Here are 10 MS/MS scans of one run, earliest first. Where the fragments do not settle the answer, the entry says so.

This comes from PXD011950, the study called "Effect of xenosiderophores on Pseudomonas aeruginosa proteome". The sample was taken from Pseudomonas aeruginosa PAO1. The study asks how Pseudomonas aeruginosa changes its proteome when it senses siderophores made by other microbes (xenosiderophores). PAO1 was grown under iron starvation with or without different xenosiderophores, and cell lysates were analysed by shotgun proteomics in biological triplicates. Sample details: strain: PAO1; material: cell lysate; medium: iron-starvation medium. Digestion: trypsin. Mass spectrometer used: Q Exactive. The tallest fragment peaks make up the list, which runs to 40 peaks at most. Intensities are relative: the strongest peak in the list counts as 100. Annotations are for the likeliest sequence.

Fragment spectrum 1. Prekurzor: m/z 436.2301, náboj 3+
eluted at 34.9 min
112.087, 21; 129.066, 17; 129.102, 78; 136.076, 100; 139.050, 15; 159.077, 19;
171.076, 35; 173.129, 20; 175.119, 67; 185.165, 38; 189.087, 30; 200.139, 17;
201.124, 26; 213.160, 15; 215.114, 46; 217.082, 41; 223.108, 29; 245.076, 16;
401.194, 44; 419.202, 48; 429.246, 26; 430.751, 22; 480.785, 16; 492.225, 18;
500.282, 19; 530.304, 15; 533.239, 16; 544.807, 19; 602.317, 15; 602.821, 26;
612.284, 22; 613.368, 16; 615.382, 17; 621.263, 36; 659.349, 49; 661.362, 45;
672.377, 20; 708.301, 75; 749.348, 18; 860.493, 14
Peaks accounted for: y6 = 661.362; y8 +AK = 860.493; y8^2 = 430.751; y10^2 +EV = 544.807; y11^2 +D = 602.317; b2 +TD = 217.082; y1-H2O = 129.102; a2 = 189.087; R-NH3 immonium = 112.087; y11^2 M+1 = 602.821
Ranking:
* TDEVAKTAEGRK isolated at M+2	55%

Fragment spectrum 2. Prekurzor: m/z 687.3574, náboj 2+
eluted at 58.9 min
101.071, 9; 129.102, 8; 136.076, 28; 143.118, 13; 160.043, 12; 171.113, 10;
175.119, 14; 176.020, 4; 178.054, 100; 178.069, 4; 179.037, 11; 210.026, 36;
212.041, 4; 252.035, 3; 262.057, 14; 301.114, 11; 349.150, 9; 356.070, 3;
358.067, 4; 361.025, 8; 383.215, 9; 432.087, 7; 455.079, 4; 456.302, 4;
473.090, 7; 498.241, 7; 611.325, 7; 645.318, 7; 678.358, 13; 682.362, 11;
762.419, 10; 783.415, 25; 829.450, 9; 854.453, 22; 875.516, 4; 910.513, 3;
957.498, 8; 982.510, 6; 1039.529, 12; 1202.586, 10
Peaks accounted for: y1 +R = 175.119; y3 +AH = 383.215; y4 +D = 498.241; y5 +L = 611.325; y6 +A = 682.362; y7 +T = 783.415; y8 +A = 854.453; y9 +Q = 982.510; y10 +G = 1039.529; y11 +Y = 1202.586; b2 +AV = 171.113; a2 = 143.118; int. YGQ = 349.150; Q immonium = 101.071; Y immonium = 136.076
Ranking:
* AVYGQATALDAHR isolated at M+1	99%
Chemical formula: C59H93N19O19; Residues whose order the peaks leave open: A1-V2, A11-H12

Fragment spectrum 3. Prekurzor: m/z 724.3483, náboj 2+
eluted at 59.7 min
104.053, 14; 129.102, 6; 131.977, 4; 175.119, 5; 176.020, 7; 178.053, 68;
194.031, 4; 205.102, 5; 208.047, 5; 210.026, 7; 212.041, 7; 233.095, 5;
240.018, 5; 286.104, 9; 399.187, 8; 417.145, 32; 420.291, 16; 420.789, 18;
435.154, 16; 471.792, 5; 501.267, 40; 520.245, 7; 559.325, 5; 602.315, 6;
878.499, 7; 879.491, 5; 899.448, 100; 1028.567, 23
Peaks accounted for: y4 = 501.267; y5 +T = 602.315; y8 +PAE = 899.448; b2 +MT = 233.095; b4 +DS = 435.154; y1-H2O = 129.102; b4-H2O = 417.145; a2 = 205.102; int. PAET = 399.187; M immonium = 104.053
Ranking:
* MTDSIPAETPEQK isolated at M+1	90%
Chemical formula: C60H99N15O24S; Residues whose order the peaks leave open: M1-T2, D3-S4, P6-E8, P10-K13

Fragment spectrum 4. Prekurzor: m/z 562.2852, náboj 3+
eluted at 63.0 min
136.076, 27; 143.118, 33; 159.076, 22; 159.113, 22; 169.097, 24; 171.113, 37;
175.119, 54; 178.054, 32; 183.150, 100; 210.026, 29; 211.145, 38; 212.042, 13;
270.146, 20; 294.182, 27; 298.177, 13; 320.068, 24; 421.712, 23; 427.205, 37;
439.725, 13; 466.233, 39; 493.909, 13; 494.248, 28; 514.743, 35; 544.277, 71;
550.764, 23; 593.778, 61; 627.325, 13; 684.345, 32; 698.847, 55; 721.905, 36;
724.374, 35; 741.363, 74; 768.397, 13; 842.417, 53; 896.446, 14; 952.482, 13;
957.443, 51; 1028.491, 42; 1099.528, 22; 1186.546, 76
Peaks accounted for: y1 +R = 175.119; y3 +HD = 427.205; y5 +SL = 627.325; y6 +G = 684.345; y7 +G = 741.363; y8^2 +T = 421.712; y9 +D = 957.443; y10 +A = 1028.491; y10^2 = 514.743; y11 +A = 1099.528; y12 +S = 1186.546; y12^2 = 593.778; y14^2 +PI = 698.847; y14^3 = 466.233; b9 = 842.417; b2-H2O = 169.097; b3-H2O = 270.146; a2 = 159.113; int. SA = 159.076; int. PI-CO = 183.150; int. PI = 211.145; int. PIS = 298.177
Ranking:
* VSTPISAADTGGSLHDR isolated at M+1	99%
Chemical formula: C69H114N22O27; Residues whose order the peaks leave open: V1-T3, P4-I5, S13-L14, H15-D16

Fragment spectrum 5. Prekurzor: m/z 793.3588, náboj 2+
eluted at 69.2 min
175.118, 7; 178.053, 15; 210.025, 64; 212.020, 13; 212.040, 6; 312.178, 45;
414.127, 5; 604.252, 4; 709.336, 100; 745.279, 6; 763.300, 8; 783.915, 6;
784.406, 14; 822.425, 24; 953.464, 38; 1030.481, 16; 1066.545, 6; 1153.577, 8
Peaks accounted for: y1 +R = 175.118; y2 +H = 312.178; y6 = 709.336; y7 +I = 822.425; y8 +M = 953.464; y9 +L = 1066.545; y10 +S = 1153.577; b8 = 763.300; b5-H2O = 414.127; b8-H2O = 745.279
Ranking:
* GGDSDSLMIPNADHR isolated at M+1	99%
Chemical formula: C63H101N21O25S; Residues whose order the peaks leave open: G1-D5, P10-D13

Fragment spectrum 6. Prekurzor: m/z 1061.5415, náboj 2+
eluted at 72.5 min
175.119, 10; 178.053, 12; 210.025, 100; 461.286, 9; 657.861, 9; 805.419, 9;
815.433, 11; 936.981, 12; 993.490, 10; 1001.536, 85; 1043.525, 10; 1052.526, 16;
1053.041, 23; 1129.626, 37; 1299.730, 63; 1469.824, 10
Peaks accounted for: y1 +R = 175.119; y4 +GTK = 461.286; y7 +SQE = 805.419; y9 +PV = 1001.536; y10 +K = 1129.626; y12 +GI = 1299.730; y14 +GI = 1469.824; y15^2 +C[Carbamidomethyl] = 815.433; y17^2 +EN = 936.981; prec-NH3^2 = 1052.526
Ranking:
* FTENC[Carbamidomethyl]GIGIKPVSQEGTKR isolated at M+1	99%
Chemical formula: C90H149N27O30S; Residues whose order the peaks leave open: F1-T2, E3-N4, G6-I7, G8-I9, P11-V12, S13-E15, G16-K18

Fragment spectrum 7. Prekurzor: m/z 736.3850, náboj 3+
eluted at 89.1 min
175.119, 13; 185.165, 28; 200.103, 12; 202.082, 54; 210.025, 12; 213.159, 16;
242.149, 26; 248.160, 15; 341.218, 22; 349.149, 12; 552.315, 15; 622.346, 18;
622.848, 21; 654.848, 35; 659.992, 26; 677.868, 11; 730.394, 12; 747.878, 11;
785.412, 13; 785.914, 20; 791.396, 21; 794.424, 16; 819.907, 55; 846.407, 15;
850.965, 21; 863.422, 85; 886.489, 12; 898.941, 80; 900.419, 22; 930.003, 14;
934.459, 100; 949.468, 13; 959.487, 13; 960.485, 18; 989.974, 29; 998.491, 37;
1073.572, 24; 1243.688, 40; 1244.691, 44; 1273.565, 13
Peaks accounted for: y2 +TK = 248.160; y12 = 1243.688; y12^2 = 622.346; b2 +SN = 202.082; b3 +F = 349.149; y13-NH3^2 = 677.868; y15-NH3^2 = 785.412; y12^2 M+1 = 622.848; y15-NH3^2 M+1 = 785.914; y12 M+1 = 1244.691
Ranking:
* SNFSALQSQPDATKVAALETK isolated at M+1	40%
* SNFSALQSQ[Deamidated]PDATKVAALETK	15%
* SNFSALQ[Deamidated]SQPDATKVAALETK	5%

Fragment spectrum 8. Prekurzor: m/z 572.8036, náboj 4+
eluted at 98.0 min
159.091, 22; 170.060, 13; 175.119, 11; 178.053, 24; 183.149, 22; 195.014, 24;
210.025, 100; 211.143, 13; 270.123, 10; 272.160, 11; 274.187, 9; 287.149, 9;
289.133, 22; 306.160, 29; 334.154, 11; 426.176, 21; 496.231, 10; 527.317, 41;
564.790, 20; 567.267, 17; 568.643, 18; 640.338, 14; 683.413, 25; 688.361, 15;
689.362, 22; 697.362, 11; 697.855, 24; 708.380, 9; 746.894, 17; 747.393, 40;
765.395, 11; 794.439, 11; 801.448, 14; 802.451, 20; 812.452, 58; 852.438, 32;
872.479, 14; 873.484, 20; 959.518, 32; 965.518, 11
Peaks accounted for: y1 +R = 175.119; y2 +V = 274.187; y6 = 708.380; y7 +G = 765.395; y8 +S = 852.438; y9 +L = 965.518; y12^2 +GEK = 640.338; y13^2 +N = 697.362; y14^2 +V = 746.894; y7-H2O = 747.393; y13-H2O^2 = 688.361; y15-H2O^2 = 794.439; b3-NH3 = 426.176; b4-H2O = 496.231; b5-H2O = 567.267; a2 = 287.149; W immonium = 159.091
Ranking:
* QWQAAPIVNGEKLSGPAHEVR isolated at M+1	70%
* QWQAAPIVN[Deamidated]GEKLSGPAHEVR	20%

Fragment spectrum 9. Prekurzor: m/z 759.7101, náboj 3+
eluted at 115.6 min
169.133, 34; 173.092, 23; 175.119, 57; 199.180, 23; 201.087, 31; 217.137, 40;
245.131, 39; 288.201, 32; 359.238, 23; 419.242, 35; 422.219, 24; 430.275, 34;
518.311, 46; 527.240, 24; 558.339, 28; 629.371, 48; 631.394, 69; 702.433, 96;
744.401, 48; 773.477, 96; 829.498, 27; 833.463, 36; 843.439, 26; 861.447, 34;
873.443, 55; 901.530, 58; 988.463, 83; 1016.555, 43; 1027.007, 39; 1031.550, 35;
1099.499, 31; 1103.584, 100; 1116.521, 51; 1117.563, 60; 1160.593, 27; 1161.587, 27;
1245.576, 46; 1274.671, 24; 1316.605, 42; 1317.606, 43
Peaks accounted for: y1 +R = 175.119; y2 +L = 288.201; y3 +A = 359.238; y4 +A = 430.275; y5 +Q = 558.339; y6 +A = 629.371; y7 +D = 744.401; y8 +E = 873.443; y9 +D = 988.463; y10 +Q = 1116.521; y11 +E = 1245.576; y12 +A = 1316.605; b9 = 861.447; b11 +VA = 1031.550; b12 +E = 1160.593; y10-NH3 = 1099.499; b9-H2O = 843.439; int. AE-CO = 173.092; int. AE = 201.087; b12 M+1 = 1161.587; y12 M+1 = 1317.606
Ranking:
* QLAGYVASAVAEQDEDAQAALR isolated at M+1	99%
Chemical formula: C96H154N28O36; Residues whose order the peaks leave open: Q1-A9

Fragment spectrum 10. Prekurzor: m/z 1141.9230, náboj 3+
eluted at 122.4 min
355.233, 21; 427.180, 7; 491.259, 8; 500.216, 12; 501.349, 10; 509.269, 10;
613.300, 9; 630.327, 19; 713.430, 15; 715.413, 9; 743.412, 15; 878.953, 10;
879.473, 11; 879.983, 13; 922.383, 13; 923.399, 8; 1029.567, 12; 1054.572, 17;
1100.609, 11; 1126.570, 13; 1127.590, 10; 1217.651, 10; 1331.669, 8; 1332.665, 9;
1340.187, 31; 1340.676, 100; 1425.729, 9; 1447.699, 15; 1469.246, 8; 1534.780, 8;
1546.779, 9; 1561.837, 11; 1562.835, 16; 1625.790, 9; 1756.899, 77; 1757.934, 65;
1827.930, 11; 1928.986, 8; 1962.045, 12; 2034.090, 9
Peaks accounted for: y4 = 501.349; y6 +PD = 713.430; y9 +TTN = 1029.567; y10 +A = 1100.609; y15 = 1561.837; y17 +PV = 1757.934; y17^2 = 879.473; y19 +GF = 1962.045; y26^2 = 1340.187; b3 +LLQ = 355.233; b6 +MSG = 630.327; b7 +I = 743.412; y26-NH3^2 = 1331.669; b6-NH3 = 613.300; a7 = 715.413; int. PEAE = 427.180; y15 M+1 = 1562.835
Ranking:
* LLQMSGIPEAEGYAGFPVGGSFLATTNPDVVKR isolated at M+2	90%
Chemical formula: C154H241N39O47S; Residues whose order the peaks leave open: L1-Q3, M4-G6, P8-A14, G15-F16, P17-V18, G19-L23, T25-N27, P28-D29, V30-R33